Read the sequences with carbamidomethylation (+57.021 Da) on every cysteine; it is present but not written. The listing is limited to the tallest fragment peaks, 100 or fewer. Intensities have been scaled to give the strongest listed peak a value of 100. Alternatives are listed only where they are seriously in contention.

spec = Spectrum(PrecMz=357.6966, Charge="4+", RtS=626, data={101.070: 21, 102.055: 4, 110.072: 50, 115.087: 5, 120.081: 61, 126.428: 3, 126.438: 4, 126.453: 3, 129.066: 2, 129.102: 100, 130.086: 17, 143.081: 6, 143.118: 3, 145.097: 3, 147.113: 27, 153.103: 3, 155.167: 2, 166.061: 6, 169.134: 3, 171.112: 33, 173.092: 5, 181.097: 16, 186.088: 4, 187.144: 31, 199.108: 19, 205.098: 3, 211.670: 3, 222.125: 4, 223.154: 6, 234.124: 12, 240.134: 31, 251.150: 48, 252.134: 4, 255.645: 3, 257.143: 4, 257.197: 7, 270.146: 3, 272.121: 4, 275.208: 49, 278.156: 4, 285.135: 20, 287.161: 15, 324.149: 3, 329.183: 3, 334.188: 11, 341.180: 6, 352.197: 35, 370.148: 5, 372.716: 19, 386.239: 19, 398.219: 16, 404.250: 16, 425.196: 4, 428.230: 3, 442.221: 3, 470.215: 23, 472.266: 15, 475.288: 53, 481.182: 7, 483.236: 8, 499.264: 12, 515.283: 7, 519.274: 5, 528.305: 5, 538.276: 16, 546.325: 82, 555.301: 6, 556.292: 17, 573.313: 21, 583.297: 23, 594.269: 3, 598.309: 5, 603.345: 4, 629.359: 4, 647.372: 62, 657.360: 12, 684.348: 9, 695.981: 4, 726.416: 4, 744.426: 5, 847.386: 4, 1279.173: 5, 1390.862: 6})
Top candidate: TLHFGQPTAAEKK (99%)
Modifications: none | Theoretical neutral mass: 1426.7569 Da | Precursor error: +0.3 ppm | Bonds covered: 10 of 12 | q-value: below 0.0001 | Species: Sordaria macrospora | Observed mass: 1426.757 Da | Residues the ladder does not order: T1-H3
Peak annotations: 129.102 [y1-H2O] | 546.325 [y5] | 647.372 [y6] | 120.081 [imm F] | 475.288 [y4] | 110.072 [imm H] | 275.208 [y2] | 251.150 [internal-LH] | 352.197 [b3] | 171.112 [internal-PT-CO] | 187.144 [a2] | 147.113 [y1] | 470.215 [internal-HFGQ] | 101.070 [imm Q] | 285.135 [internal-HF] | 372.716 [y7^2] | 199.108 [internal-PT] | 386.239 [y3-H2O] | 556.292 [b5] | 130.086 [y1-NH3] | 181.097 [internal-PT-H2O] | 398.219 [internal-LHF] | 538.276 [b5-H2O] | 404.250 [y3] | 499.264 [b4] | 334.188 [b3-H2O] | 684.348 [b6] | 257.197 [y2-H2O] | 223.154 [internal-LH-CO] | 341.180 [internal-PTAA] | 143.081 [internal-AA] | 744.426 [y7] | 173.092 [internal-TA] | 115.087 [internal-AA-CO] | 598.309 [y11-H2O^2] | 102.055 [imm E] | 186.088 [internal-GQ] | 272.121 [internal-AAE] | 726.416 [y7-H2O] | 629.359 [y6-H2O] | 252.134 [internal-PTA-H2O] | 428.230 [y8-NH3^2] | 329.183 [internal-AEK] | 205.098 [internal-FG] | 270.146 [internal-PTA] | 145.097 [internal-TA-CO]

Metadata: Organism(s): Sordaria macrospora. Conditions of this sample: strain: R19027 (wild type); genotype: wild type; genome: PRJNA391581; material: mycelium; time: 7 days; medium: BMM liquid medium; method: trypsin digestion, pH 8. The protease used was trypsin.